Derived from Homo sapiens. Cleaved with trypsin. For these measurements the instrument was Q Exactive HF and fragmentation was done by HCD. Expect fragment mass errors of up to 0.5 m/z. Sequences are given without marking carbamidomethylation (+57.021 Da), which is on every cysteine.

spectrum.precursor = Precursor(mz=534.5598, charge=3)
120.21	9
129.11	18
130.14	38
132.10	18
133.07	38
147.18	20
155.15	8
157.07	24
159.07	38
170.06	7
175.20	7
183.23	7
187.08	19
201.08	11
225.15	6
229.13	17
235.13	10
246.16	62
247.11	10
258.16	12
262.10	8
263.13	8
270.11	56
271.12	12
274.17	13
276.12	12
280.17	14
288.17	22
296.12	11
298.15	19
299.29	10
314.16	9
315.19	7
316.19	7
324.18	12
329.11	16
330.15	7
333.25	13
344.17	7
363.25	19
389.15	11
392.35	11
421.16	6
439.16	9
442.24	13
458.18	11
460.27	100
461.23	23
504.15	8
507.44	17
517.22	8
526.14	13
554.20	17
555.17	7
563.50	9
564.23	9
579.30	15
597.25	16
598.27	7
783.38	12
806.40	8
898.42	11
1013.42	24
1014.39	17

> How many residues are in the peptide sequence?
12 amino acid residues.

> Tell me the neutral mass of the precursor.
Multiplying (m/z − 1.00728) by 3 gives a neutral mass of 1600.658 Da.

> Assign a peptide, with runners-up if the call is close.
EWCLDDWHPSEK (high, 99%)

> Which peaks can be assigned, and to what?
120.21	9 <?>
129.11	18 <y1-H2O>
130.14	38 <y1-NH3>
132.10	18 <?>
133.07	38 <?>
147.18	20 <y1>
155.15	8 <?>
157.07	24 <?>
159.07	38 <imm. W>
170.06	7 <?>
175.20	7 <?>
183.23	7 <?>
187.08	19 <?>
201.08	11 <?>
225.15	6 <?>
229.13	17 <?>
235.13	10 <?>
246.16	62 <?>
247.11	10 <?>
258.16	12 <y2-H2O>
262.10	8 <y6^3>
263.13	8 <?>
270.11	56 <?>
271.12	12 <?>
274.17	13 <?>
276.12	12 <y2>
280.17	14 <?>
288.17	22 <a2>
296.12	11 <?>
298.15	19 <b2-H2O>
299.29	10 <?>
314.16	9 <?>
315.19	7 <?>
316.19	7 <b2>
324.18	12 <?>
329.11	16 <?>
330.15	7 <?>
333.25	13 <?>
344.17	7 <?>
363.25	19 <y3>
389.15	11 <?>
392.35	11 <y6^2>
421.16	6 <?>
439.16	9 <?>
442.24	13 <y4-H2O>
458.18	11 <b3-H2O>
460.27	100 <y4>
461.23	23 <y4 13C>
504.15	8 <?>
507.44	17 <y8^2>
517.22	8 <?>
526.14	13 <?>
554.20	17 <?>
555.17	7 <?>
563.50	9 <?>
564.23	9 <?>
579.30	15 <y5-H2O>
597.25	16 <y5>
598.27	7 <y5 13C>
783.38	12 <y6>
806.40	8 <?>
898.42	11 <y7>
1013.42	24 <y8>
1014.39	17 <y8 13C>

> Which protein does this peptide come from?
NADH dehydrogenase [ubiquinone] 1 beta subcomplex subunit 9 (NDUFB9, Q9Y6M9), residues 101 to 112.

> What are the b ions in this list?
b2.

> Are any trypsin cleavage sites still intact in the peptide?
Missed sites: 0.

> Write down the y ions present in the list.
y1, y2, y3, y4, y5, y6, y7 and y8.